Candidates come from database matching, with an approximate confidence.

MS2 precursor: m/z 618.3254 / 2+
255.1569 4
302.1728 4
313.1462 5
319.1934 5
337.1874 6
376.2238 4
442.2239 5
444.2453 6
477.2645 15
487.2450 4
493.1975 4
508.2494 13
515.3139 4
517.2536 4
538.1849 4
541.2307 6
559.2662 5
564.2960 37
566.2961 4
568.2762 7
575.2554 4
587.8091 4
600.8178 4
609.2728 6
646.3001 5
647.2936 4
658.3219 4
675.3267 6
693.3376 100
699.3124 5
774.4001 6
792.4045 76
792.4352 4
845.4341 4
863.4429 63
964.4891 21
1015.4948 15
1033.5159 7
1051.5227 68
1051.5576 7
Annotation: 302.1728 (y3-NH3), 319.1934 (y3), 444.2453 (b5), 477.2645 (y5), 517.2536 (y11-H2O++), 564.2960 (y6), 675.3267 (y7-H2O), 693.3376 (y7), 774.4001 (y8-H2O), 792.4045 (y8), 845.4341 (y9-H2O), 863.4429 (y9), 964.4891 (y10), 1033.5159 (y11-H2O), 1051.5227 (y11)
Top candidate: ALSTAVESTGTAK 0.99
Mods: none
Chemical formula: C51H90N14O21
Theoretical neutral mass: 1234.6405 Da
Intensity explained: 76%
Bonds covered: 8 of 12
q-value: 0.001
Species: Bos taurus
Precursor neutral mass: 1234.636 Da
Cleavage: one end was not made by the enzyme

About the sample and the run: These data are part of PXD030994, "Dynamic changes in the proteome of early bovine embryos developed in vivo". This sample is of Bos taurus origin. Sample conditions: strain: Holstein (donor dams); material: pooled embryos; setting: developed in vivo; time: 8-12 cell stage. Proteolytic enzyme: trypsin. The peptides were measured on timsTOF Pro.